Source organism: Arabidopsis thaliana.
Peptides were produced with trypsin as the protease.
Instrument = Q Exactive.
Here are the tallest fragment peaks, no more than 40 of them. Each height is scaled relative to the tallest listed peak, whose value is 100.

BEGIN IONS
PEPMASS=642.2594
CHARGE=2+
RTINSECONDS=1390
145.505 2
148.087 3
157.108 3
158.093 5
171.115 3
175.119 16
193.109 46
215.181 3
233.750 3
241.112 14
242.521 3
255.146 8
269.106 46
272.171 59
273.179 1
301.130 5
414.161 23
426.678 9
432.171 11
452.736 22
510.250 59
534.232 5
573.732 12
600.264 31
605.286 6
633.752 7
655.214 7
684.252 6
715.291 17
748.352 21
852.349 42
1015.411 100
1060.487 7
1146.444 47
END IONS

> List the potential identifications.
1. HMYHDMYMR	99%

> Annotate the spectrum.
175.119 is y1+, 600.264 is y4+, 715.291 is y5+, 852.349 is y6+, 426.678 is y6++, 1015.411 is y7+, 1146.444 is y8+, 573.732 is y8++, 269.106 is b2+, 432.171 is b3+, 684.252 is b5+, 157.108 is y1-H2O+, 158.093 is y1-NH3+, 414.161 is b3-H2O+, 241.112 is a2+, 633.752 is parent-NH3++, 301.130 is int(YH)

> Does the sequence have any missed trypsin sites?
Missed cleavages: none.

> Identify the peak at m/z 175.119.
The ion y1+ gives the peak at m/z 175.119; it corresponds to the last residue (R), charge 1+.

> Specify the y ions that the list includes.
y1, y4, y5, y6, y7 and y8.

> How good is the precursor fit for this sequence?
Taking 642.2596 as the calculated m/z, the error equals -0.2 ppm.